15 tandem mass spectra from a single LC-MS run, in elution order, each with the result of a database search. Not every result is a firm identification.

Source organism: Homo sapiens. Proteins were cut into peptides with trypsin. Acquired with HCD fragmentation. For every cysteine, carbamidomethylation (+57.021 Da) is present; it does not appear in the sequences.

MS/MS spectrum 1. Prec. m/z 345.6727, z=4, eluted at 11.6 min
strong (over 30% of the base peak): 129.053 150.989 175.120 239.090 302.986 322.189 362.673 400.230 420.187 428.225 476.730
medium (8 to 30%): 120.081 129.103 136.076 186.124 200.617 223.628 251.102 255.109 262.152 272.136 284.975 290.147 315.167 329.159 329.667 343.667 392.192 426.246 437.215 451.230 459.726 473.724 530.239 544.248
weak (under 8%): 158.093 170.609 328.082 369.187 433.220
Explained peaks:
* 175.120 = y1
* 290.147 = y2
* 223.628 = y3++
* 362.673 = y5++
* 420.187 = y6++
* 476.730 = y7++
* 272.136 = b2
* 329.159 = b3
* 428.225 = b4
* 158.093 = y1-NH3
* 544.248 = y4-NH3
* 255.109 = b2-NH3
* 262.152 = b5-H2O++
* 400.230 = a4
* 136.076 = immonium Y
Possible peptides:
1. DRGVIDYDRDR (confidence 99%)

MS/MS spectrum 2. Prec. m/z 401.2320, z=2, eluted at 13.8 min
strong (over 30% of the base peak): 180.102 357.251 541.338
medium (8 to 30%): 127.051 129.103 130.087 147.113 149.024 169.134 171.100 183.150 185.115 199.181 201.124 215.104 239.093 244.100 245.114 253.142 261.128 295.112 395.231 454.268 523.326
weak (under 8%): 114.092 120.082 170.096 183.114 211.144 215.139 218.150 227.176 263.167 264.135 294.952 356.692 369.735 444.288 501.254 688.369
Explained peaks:
* 147.113 = y1
* 357.251 = y3
* 444.288 = y4
* 541.338 = y5
* 688.369 = y6
* 261.128 = b2
* 129.103 = y1-H2O
* 130.087 = y1-NH3
* 523.326 = y5-H2O
* 395.231 = internal PSPL
Possible peptides:
1. LM(+15.99)PSPLK (confidence 99%)

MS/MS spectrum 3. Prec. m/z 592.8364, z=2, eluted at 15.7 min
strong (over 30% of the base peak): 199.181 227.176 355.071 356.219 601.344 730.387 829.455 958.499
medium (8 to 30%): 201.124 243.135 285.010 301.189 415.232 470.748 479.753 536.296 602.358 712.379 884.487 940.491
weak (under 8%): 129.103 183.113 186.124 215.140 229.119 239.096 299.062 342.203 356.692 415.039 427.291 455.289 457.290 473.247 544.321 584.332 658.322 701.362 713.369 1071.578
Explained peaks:
* 301.189 = y3
* 457.290 = y4
* 544.321 = y5
* 601.344 = y6
* 730.387 = y7
* 829.455 = y8
* 415.232 = y8++
* 958.499 = y9
* 479.753 = y9++
* 1071.578 = y10
* 536.296 = y10++
* 227.176 = b2
* 356.219 = b3
* 455.289 = b4
* 584.332 = b5
* 884.487 = b8
* 129.103 = y1-H2O
* 186.124 = y2-H2O
* 712.379 = y7-H2O
* 356.692 = y7-H2O++
* 940.491 = y9-H2O
* 470.748 = y9-H2O++
* 199.181 = a2
* 427.291 = a4
* 201.124 = internal EV-CO
* 215.140 = internal LE-CO
* 229.119 = internal EV
* 243.135 = internal LE
* 342.203 = internal LEV
Possible peptides:
1. LLEVQ(+0.98)GSRPGK (confidence 99%)

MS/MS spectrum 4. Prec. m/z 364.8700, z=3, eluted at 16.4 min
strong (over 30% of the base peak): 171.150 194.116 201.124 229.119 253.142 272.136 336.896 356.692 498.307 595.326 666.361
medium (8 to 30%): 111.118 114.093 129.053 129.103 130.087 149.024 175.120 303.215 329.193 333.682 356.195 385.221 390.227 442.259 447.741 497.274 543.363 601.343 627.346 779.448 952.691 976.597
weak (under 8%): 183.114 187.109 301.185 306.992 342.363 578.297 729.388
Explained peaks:
* 175.120 = y1
* 303.215 = y2
* 595.326 = y4
* 666.361 = y5
* 333.682 = y5++
* 779.448 = y6
* 390.227 = y6++
* 447.741 = y7++
* 497.274 = y8++
* 578.297 = y4-NH3
* 171.150 = a2
Possible peptides:
1. VVDLAYEKR (confidence 90%)

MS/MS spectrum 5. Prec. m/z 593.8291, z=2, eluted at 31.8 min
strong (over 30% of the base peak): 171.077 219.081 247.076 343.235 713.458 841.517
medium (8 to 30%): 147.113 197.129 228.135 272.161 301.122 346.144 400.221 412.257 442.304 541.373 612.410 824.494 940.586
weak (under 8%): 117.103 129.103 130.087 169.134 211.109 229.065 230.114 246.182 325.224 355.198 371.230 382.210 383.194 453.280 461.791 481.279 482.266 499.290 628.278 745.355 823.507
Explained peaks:
* 147.113 = y1
* 246.182 = y2
* 343.235 = y3
* 442.304 = y4
* 541.373 = y5
* 612.410 = y6
* 713.458 = y7
* 841.517 = y8
* 940.586 = y9
* 247.076 = b2
* 346.144 = b3
* 745.355 = b7
* 129.103 = y1-H2O
* 130.087 = y1-NH3
* 325.224 = y3-H2O
* 823.507 = y8-H2O
* 824.494 = y8-NH3
* 412.257 = y8-H2O++
* 461.791 = y9-H2O++
* 229.065 = b2-H2O
* 628.278 = b6-H2O
* 219.081 = a2
* 169.134 = internal VP-CO
* 197.129 = internal VP
* 228.135 = internal VQ
* 230.114 = internal QT
* 272.161 = internal TAV
* 371.230 = internal TAVV
* 400.221 = internal VQTA
Possible peptides:
1. N(+0.98)MVQTAVVPVK (confidence 99%)

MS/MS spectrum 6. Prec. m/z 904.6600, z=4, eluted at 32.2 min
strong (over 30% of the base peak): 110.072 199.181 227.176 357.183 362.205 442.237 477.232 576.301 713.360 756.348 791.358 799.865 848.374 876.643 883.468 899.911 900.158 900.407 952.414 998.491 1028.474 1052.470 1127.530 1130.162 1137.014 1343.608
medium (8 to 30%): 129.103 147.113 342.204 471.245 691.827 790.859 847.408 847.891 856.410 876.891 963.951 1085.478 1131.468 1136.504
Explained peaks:
* 147.113 = y1
* 362.205 = y3
* 477.232 = y4
* 576.301 = y5
* 713.360 = y6
* 357.183 = y6++
* 883.468 = y8
* 442.237 = y8++
* 998.491 = y9
* 1127.530 = y10
* 1343.608 = y12
* 952.414 = y17++
* 1052.470 = y19++
* 1130.162 = y30+++
* 227.176 = b2
* 342.204 = b3
* 471.245 = b4
* 691.827 = b12++
* 756.348 = b13++
* 799.865 = b14++
* 856.410 = b15++
* 963.951 = b17++
* 1028.474 = b18++
* 1136.504 = b20++
* 129.103 = y1-H2O
* 790.859 = b14-H2O++
* 791.358 = b14-NH3++
* 847.408 = b15-H2O++
* 847.891 = b15-NH3++
* 199.181 = a2
* 900.158 = parent-NH3++++
* 110.072 = immonium H
* 900.407 = parent-NH3++++ 13C
* 1137.014 = b20++ 13C
Possible peptides:
1. ILDELDKDDSTHESLSQESESEEDGIHVDSQK picked at isotope +1 (confidence 90%)

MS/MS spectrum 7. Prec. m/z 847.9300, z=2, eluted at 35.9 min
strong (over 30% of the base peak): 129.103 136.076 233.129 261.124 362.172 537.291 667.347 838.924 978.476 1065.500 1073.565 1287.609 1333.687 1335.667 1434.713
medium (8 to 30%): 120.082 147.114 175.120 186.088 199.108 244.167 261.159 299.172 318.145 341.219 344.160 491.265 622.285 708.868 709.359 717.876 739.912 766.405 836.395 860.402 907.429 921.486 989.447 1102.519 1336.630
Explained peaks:
* 147.114 = y1
* 491.265 = y4
* 1073.565 = y9
* 537.291 = y9++
* 1333.687 = y11
* 667.347 = y11++
* 1434.713 = y12
* 717.876 = y12++
* 766.405 = y13++
* 261.124 = b2
* 362.172 = b3
* 622.285 = b5
* 129.103 = y1-H2O
* 708.868 = y12-H2O++
* 709.359 = y12-NH3++
* 344.160 = b3-H2O
* 233.129 = a2
* 838.924 = parent-H2O++
* 199.108 = internal PT
* 136.076 = immonium Y
Possible peptides:
1. YPTPYPDELKNMVK (confidence 80%)
2. YPTPYPEDLKNMVK (confidence 10%)

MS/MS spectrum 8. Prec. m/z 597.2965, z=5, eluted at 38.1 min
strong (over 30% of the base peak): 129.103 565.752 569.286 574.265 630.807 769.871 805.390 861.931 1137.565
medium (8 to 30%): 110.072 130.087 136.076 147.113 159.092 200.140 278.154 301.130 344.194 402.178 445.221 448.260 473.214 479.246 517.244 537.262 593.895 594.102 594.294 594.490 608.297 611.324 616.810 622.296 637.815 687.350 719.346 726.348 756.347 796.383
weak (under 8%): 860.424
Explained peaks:
* 147.113 = y1
* 278.154 = y2
* 448.260 = y4
* 611.324 = y5
* 726.348 = y6
* 1137.565 = y10
* 569.286 = y10++
* 637.815 = y11++
* 719.346 = y12++
* 769.871 = y13++
* 805.390 = y14++
* 537.262 = y14+++
* 861.931 = y15++
* 344.194 = b3
* 517.244 = b8++
* 574.265 = b9++
* 630.807 = b10++
* 687.350 = b11++
* 129.103 = y1-H2O
* 130.087 = y1-NH3
* 594.294 = y5-NH3
* 796.383 = y14-H2O++
* 565.752 = b9-NH3++
* 622.296 = b10-NH3++
* 593.895 = parent-NH3^5
* 301.130 = internal YH
* 402.178 = internal TYH
* 473.214 = internal ATYH
* 110.072 = immonium H
* 136.076 = immonium Y
* 159.092 = immonium W
Possible peptides:
1. KSQKWDEMNILATYHPADKDYGLMK (confidence 99%)

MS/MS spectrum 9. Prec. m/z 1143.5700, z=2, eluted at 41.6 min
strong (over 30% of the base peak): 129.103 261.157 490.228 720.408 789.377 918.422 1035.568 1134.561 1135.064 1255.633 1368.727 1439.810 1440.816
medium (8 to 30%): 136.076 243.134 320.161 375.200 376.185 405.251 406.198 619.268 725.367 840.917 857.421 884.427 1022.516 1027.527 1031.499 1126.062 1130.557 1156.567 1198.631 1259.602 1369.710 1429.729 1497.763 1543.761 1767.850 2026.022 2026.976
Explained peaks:
* 261.157 = y2
* 376.185 = y3
* 490.228 = y4
* 619.268 = y5
* 789.377 = y7
* 918.422 = y8
* 1031.499 = y9
* 1130.557 = y10
* 1259.602 = y11
* 1429.729 = y13
* 1543.761 = y14
* 840.917 = y15++
* 1767.850 = y16
* 884.427 = y16++
* 1022.516 = y18++
* 243.134 = b2
* 406.198 = b3
* 857.421 = b7
* 1027.527 = b9
* 1156.567 = b10
* 1255.633 = b11
* 1368.727 = b12
* 1497.763 = b13
* 129.103 = y1-H2O
* 2026.022 = y18-H2O
* 2026.976 = y18-NH3
* 725.367 = b6-H2O
* 1134.561 = parent-H2O++
* 1135.064 = parent-NH3++
* 136.076 = immonium Y
Possible peptides:
1. ELYLSHNGIEVIEGLENN(+0.98)NK (confidence 75%)
2. ELYLSHNGIEVIEGLEN(+0.98)NNK (confidence 25%)

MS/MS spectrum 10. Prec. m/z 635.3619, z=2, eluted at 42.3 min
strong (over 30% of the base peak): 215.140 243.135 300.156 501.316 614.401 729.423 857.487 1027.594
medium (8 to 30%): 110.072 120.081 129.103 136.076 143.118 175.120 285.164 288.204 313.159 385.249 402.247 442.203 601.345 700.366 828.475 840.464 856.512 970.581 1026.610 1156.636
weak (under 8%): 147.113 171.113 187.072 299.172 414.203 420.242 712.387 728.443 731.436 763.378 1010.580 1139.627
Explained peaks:
* 175.120 = y1
* 288.204 = y2
* 402.247 = y3
* 501.316 = y4
* 614.401 = y5
* 729.423 = y6
* 857.487 = y7
* 1027.594 = y9
* 1156.636 = y10
* 243.135 = b2
* 300.156 = b3
* 840.464 = y7-NH3
* 215.140 = a2
* 143.118 = internal GL-CO
* 171.113 = internal GL
* 187.072 = internal EG
* 299.172 = internal GLQ
Possible peptides:
1. IEGLQN(+0.98)LVNLR (confidence 95%)

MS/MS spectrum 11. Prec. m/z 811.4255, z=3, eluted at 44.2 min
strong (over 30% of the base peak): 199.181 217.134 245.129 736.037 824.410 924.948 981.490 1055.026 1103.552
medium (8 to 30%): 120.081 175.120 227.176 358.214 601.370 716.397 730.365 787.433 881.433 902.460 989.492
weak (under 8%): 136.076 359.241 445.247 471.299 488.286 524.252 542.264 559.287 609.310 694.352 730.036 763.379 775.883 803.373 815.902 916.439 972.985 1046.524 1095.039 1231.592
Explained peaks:
* 175.120 = y1
* 359.241 = y3
* 488.286 = y4
* 601.370 = y5
* 716.397 = y6
* 787.433 = y7
* 902.460 = y8
* 989.492 = y9
* 1231.592 = y11
* 694.352 = y12++
* 775.883 = y13++
* 824.410 = y14++
* 881.433 = y15++
* 924.948 = y16++
* 981.490 = y17++
* 1055.026 = y18++
* 1103.552 = y19++
* 736.037 = y19+++
* 227.176 = b2
* 471.299 = b4
* 815.902 = y14-NH3++
* 1095.039 = y19-NH3++
* 199.181 = a2
* 217.134 = internal PF-CO
* 245.129 = internal PF
* 358.214 = internal LPF
* 445.247 = internal PFLS
* 559.287 = internal PFLSN
* 120.081 = immonium F
* 136.076 = immonium Y
Possible peptides:
1. LLPFLSNPYRNQSDADLEALR (confidence 99%)

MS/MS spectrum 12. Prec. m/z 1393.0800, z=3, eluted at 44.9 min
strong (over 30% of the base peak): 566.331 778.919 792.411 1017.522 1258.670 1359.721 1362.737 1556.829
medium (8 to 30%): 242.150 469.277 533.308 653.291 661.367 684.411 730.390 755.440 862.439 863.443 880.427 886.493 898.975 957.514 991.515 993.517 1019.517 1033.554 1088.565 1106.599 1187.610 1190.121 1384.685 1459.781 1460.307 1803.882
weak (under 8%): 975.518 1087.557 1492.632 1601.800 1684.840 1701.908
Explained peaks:
* 469.277 = y4
* 566.331 = y5
* 1362.737 = y12
* 1459.781 = y13
* 730.390 = y13++
* 1556.829 = y14
* 778.919 = y14++
* 1701.908 = y30++
* 242.150 = b2
* 533.308 = b5
* 1033.554 = b9
* 1258.670 = b11
* 661.367 = internal PPPLQQ
Possible peptides:
1. LQPPPLQQMPQPPTQQQVTILQQPPPLQAMQQPPPQK picked at isotope +1 (confidence 85%)

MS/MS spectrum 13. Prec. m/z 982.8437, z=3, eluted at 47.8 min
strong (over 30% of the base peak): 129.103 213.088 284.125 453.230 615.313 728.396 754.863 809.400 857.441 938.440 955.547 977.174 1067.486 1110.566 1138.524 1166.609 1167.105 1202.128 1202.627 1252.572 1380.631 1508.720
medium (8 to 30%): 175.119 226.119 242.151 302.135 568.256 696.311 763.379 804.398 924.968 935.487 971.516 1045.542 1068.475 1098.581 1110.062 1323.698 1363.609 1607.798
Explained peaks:
* 175.119 = y1
* 453.230 = y3
* 568.256 = y4
* 696.311 = y5
* 809.400 = y6
* 938.440 = y7
* 1067.486 = y8
* 1138.524 = y9
* 1252.572 = y10
* 1380.631 = y11
* 1508.720 = y12
* 754.863 = y12++
* 1607.798 = y13
* 804.398 = y13++
* 924.968 = y15++
* 1045.542 = y17++
* 1110.062 = y18++
* 1166.609 = y19++
* 1202.128 = y20++
* 302.135 = b3
* 615.313 = b6
* 728.396 = b7
* 857.441 = b8
* 1098.581 = b10
* 1363.609 = y11-NH3
* 213.088 = b2-H2O
* 284.125 = b3-H2O
* 977.174 = parent-NH3+++
* 242.151 = internal LQ
* 1110.566 = y18++ 13C
* 1167.105 = y19++ 13C
* 1202.627 = y20++ 13C
Possible peptides:
1. (+42.01)-TSANKAIELQLQVKQNAEELQDFMR (confidence 99%)

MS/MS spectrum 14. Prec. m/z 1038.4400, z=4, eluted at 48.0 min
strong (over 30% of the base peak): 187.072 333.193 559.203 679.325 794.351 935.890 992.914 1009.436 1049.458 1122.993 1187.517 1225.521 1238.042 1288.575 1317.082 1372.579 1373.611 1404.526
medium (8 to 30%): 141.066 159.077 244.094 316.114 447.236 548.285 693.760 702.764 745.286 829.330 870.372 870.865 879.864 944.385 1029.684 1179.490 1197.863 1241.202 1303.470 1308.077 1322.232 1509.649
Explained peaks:
* 333.193 = y2
* 447.236 = y3
* 548.285 = y4
* 679.325 = y5
* 794.351 = y6
* 1009.436 = y8
* 1225.521 = y10
* 1372.579 = y11
* 1509.649 = y12
* 870.372 = y14++
* 935.890 = y15++
* 992.914 = y16++
* 1049.458 = y17++
* 1122.993 = y18++
* 1187.517 = y19++
* 1238.042 = y20++
* 1288.575 = y21++
* 1317.082 = y22++
* 1373.611 = y23++
* 1197.863 = y30+++
* 187.072 = b2
* 316.114 = b3
* 559.203 = b5
* 1303.470 = b11
* 1404.526 = b12
* 702.764 = b12++
* 1308.077 = y22-H2O++
* 693.760 = b12-H2O++
* 829.330 = b15-H2O++
* 879.864 = b16-H2O++
* 944.385 = b17-H2O++
* 159.077 = a2
* 244.094 = internal EN
Possible peptides:
1. ADENEGYEHEETLGTTEFLNMTEHFSESQDMTNWK picked at isotope +1 (confidence 90%)

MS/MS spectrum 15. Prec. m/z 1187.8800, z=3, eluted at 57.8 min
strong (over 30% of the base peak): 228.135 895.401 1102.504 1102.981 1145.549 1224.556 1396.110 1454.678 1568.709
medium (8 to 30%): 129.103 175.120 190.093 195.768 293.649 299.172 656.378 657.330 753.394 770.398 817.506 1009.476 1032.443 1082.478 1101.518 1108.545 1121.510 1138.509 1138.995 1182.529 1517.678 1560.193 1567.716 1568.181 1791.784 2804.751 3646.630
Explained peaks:
* 895.401 = y8
* 1032.443 = y9
* 1145.549 = y10
* 1102.504 = y21++
* 1396.110 = y27++
* 1567.716 = y30++
* 228.135 = b2
* 299.172 = b3
* 657.330 = b6
* 770.398 = b7
* 129.103 = y1-H2O
Possible peptides:
1. LNAQTEISEQTAAGELDGGNDVSDLHSSEETNTK picked at isotope +1 (confidence 70%)
2. LNAQTEISEQTAAGELDGGN(+0.98)DVSDLHSSEETNTK (confidence 20%)